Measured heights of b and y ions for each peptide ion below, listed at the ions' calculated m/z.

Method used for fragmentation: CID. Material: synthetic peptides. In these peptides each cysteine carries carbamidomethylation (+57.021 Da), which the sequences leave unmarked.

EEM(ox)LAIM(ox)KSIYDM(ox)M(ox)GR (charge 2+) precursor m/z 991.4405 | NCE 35
526.211 80 y4
590.249 40 b5
641.238 40 y5
703.333 20 b6
804.302 60 y6
862.398 40 y14++
875.874 20 b14++
904.385 20 b15++
917.386 40 y7
926.919 80 y15++
978.463 20 b8
1004.418 60 y8
1132.513 40 y9
1279.548 80 y10
1392.632 100 y11
1456.670 80 b12

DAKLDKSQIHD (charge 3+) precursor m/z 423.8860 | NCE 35
134.045 7 y1
187.071 7 b2
271.104 10 y2
300.143 13 y5++
315.166 3 b3
336.190 3 b6++
364.190 30 y6++
379.706 87 b7++
384.188 17 y3
428.250 3 b4
478.246 100 y8++
500.277 3 b9++
512.246 10 y4
542.293 43 y9++
543.277 47 b5
568.807 23 b10++
577.812 10 y10++
599.278 27 y5
671.372 13 b6

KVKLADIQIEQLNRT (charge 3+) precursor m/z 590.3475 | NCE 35
228.171 5 b2
270.697 2 b5++
276.167 10 y2
316.180 2 y5++
328.211 5 b6++
356.266 5 b3
380.701 5 y6++
384.753 10 b7++
390.210 63 y3
437.243 15 y7++
448.782 46 b8++
469.350 7 b4
501.272 7 y8++
503.294 54 y4
505.324 76 b9++
540.387 10 b5
557.814 10 y9++
569.845 66 b10++
615.328 2 y10++
631.352 73 y5
633.874 54 b11++
655.414 17 b6
690.417 37 b12++
747.438 24 b13++
760.395 100 y6
768.498 29 b7
771.436 7 y13++
820.970 20 y14++
825.489 22 b14++
873.479 51 y7
896.556 32 b8
1001.537 5 y8
1009.640 12 b9
1138.683 5 b10